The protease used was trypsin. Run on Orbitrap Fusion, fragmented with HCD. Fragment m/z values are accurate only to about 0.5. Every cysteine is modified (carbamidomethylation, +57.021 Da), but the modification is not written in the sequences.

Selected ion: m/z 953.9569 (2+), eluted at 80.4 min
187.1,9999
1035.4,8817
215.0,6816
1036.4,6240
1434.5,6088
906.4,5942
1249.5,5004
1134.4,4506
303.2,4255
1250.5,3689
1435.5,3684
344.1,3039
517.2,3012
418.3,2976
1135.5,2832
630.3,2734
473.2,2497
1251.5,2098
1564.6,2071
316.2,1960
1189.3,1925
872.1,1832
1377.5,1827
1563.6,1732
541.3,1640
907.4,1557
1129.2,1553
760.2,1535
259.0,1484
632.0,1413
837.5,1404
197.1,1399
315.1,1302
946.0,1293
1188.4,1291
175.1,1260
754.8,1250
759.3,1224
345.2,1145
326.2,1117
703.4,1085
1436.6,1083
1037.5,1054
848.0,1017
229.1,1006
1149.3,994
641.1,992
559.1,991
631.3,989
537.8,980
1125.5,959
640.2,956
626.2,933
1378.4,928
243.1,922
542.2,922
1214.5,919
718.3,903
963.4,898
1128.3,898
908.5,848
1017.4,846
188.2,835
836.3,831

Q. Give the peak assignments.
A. 175.1 [y1] | 303.2 [y3] | 418.3 [y4] | 517.2 [y5] | 630.3 [y6] | 759.3 [y7] | 906.4 [y8] | 1035.4 [y9] | 1134.4 [y10] | 1249.5 [y11] | 1377.5 [y12] | 1434.5 [y13] | 718.3 [y13 2+] | 1563.6 [y14] | 215.0 [b2] | 344.1 [b3] | 473.2 [b4] | 229.1 [y2-NH3] | 1017.4 [y9-H2O] | 197.1 [b2-H2O] | 326.2 [b3-H2O] | 640.2 [b6-H2O] | 187.1 [a2] | 316.2 [a3] | 631.3 [y6 M+1] | 907.4 [y8 M+1] | 1036.4 [y9 M+1] | 1135.5 [y10 M+1] | 1250.5 [y11 M+1] | 1378.4 [y12 M+1] | 1435.5 [y13 M+1] | 1564.6 [y14 M+1]

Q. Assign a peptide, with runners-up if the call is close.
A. TLEEGQDVEFEIVDGAR (99%)

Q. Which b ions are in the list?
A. b2, b3 and b4.

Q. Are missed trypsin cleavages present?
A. No missed sites.

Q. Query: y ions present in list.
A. y1, y3, y4, y5, y6, y7, y8, y9, y10, y11, y12, y13 and y14.